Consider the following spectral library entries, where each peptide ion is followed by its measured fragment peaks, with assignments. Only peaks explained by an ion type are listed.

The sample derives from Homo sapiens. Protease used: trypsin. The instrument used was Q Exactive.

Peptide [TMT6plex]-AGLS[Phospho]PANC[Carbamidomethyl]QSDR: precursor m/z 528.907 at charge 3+
112.087 10 imm(R-NH3)
133.043 15 imm(C(cam))
158.092 18 y1-NH3
175.119 71 y1
230.170 28 tag ion
273.212 9 a1
275.081 9 int. NC[Carbamidomethyl]
290.146 8 y2
301.207 30 b1
330.233 8 a2
358.229 78 b2
377.178 23 y3
443.318 26 a3
471.313 20 b3
488.209 21 y4-NH3
505.236 20 y4
540.334 100 b4-H3PO4
637.386 18 b5-H3PO4
665.267 28 y5
708.424 15 b6-H3PO4
762.284 20 y6-NH3
779.309 36 y6
822.468 8 b7-H3PO4
833.321 12 y7-NH3
850.346 11 y7
Estimated confidence: 0.99

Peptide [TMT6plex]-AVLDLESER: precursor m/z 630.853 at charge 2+
158.092 17 y1-NH3
175.119 74 y1
230.170 100 tag ion
273.212 16 a1
301.207 30 b1
391.194 18 y3
400.276 26 b2
628.386 66 b4
633.320 46 y5
741.471 15 b5
Estimated confidence: 0.99